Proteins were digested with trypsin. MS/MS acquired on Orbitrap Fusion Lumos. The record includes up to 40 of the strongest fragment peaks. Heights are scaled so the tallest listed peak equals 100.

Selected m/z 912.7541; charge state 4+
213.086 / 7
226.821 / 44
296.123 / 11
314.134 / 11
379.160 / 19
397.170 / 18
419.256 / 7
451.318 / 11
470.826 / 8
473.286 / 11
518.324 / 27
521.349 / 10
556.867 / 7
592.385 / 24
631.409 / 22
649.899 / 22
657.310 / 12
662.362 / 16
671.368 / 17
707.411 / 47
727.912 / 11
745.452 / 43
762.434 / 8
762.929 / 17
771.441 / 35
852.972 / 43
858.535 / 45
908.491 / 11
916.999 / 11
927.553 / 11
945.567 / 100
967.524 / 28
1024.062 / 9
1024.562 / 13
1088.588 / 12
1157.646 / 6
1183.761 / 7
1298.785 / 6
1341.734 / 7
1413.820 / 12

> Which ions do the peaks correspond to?
451.318 = y1, 470.826 = y3(2+), 521.349 = y4(2+), 556.867 = y5(2+), 1183.761 = y6, 592.385 = y6(2+), 1298.785 = y7, 649.899 = y7(2+), 1413.820 = y8, 707.411 = y8(2+), 771.441 = y9(2+), 852.972 = y10(2+), 916.999 = y11(2+), 967.524 = y12(2+), 1024.062 = y13(2+), 1088.588 = y14(2+), 419.256 = b1, 518.324 = b2, 631.409 = b3, 745.452 = b4, 858.535 = b5, 945.567 = b6, 1157.646 = b8, 762.434 = y9-18(2+), 762.929 = y9-17(2+), 927.553 = b6-18, 1341.734 = b10-18, 908.491 = prec-17(4+), 213.086 = int. PD, 296.123 = int. PDT-18, 314.134 = int. PDT, 657.310 = int. PDTTIE, 1024.562 = y13(2+) M+1

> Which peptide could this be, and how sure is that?
- (tmtpro)-NVLNLSPDTTIEITQYQN(deam)DAATGK(tmtpro)K(tmtpro) 98%

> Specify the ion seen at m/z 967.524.
m/z 967.524 is due to y12(2+), that is, the last 12 residues (TQYQNDAATGKK), charge 2+.